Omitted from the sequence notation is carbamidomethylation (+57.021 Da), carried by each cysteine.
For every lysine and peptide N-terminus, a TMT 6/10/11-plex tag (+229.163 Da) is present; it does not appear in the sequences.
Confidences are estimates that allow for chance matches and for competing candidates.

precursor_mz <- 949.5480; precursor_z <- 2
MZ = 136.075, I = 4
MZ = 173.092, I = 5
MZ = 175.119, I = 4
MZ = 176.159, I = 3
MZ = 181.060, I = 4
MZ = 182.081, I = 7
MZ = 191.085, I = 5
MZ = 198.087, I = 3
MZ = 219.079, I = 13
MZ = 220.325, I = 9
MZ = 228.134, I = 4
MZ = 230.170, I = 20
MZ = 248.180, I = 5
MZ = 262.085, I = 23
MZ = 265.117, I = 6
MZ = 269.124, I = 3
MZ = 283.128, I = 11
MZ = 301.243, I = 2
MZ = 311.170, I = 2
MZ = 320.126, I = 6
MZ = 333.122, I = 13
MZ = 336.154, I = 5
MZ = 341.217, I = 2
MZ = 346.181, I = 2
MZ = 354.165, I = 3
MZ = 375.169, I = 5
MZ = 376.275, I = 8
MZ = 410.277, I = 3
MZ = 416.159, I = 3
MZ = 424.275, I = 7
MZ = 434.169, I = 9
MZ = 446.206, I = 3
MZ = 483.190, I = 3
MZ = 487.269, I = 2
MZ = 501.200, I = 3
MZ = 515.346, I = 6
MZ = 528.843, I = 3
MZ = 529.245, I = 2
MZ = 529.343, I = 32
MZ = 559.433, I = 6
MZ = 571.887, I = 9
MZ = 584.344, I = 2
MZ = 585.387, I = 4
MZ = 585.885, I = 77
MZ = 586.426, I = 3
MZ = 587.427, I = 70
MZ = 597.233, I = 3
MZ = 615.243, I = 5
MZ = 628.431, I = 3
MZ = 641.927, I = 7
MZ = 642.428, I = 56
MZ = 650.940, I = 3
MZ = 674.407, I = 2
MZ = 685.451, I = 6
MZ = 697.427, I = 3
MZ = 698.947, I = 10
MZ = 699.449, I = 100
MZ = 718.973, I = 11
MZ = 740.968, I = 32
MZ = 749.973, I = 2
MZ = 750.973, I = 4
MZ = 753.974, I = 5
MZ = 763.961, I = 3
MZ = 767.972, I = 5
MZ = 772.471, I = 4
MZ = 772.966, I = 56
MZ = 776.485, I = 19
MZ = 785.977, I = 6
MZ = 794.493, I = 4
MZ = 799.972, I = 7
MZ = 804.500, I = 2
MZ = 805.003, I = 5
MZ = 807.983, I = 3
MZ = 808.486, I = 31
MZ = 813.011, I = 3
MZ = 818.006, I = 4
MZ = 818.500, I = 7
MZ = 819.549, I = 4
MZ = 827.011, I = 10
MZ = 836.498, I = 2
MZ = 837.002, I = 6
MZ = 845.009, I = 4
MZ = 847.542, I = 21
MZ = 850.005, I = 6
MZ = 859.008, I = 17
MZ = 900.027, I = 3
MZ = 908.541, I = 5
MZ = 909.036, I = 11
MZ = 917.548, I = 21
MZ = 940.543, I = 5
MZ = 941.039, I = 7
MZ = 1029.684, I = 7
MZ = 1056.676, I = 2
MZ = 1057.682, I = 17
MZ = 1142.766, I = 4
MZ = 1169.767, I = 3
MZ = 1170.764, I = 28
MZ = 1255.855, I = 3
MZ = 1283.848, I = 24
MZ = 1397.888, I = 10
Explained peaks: 699.449: b_8^2+, 585.885: b_6^2+, 587.427: b_1, 642.428: b_7^2+, 772.966: b_9^2+, 808.486: b_10^2+, 1170.764: b_6, 1283.848: b_7, 262.085: int NM[+15.9949], 847.542: b_3, 917.548: precursor-64^2+, 230.170: cleaved tag, 1057.682: b_5, 859.008: b_11^2+, 219.079: int M[+15.9949]A, 333.122: int NM[+15.9949]A, 283.128: y_2, 1397.888: b_8, 434.169: int NM[+15.9949]AT, 182.081: y_1, 941.039: precursor-17^2+, 1029.684: a_5, 799.972: b_10-17^2+, 559.433: a_1, 850.005: b_11-18^2+, 320.126: int M[+15.9949]AT, 265.117: y_2-18, 375.169: int LNM[+15.9949], 173.092: int AT, 615.243: y_5, 191.085: int M[+15.9949]A-28, 940.543: precursor-18^2+, 336.154: y_3-18, 819.549: a_3, 228.134: int LN, 136.075: immonium Y, 1142.766: a_6, 483.190: y_4-18, 763.961: b_9-18^2+, 697.427: int PYPLLL, 446.206: int LNM[+15.9949]A, 597.233: y_5-18, 354.165: y_3, 501.200: y_4, 1255.855: a_7, 584.344: int PYPLL, 341.217: int LLN
Leading candidate: KPYPLLLNM[+15.9949]ATY
ID confidence: confident
PTMs: oxidation on M9
Calculated monoisotopic mass: 1897.0789 Da
Matched intensity: 70%
Cleavages seen: 9 of 11
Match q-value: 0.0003
Measured neutral mass: 1897.081 Da
Cleavage: one end was not made by the enzyme
Residues the ladder does not order: P2-Y3, P4-L5

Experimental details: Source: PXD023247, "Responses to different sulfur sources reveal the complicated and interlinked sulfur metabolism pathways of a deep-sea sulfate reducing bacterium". Taxon: Oceanidesulfovibrio marinus. Sample details: run type: fraction series; strain: CS1; material: cells. Protease for the digest: trypsin. Instrument used: Q Exactive Plus. Fragmentation used: HCD.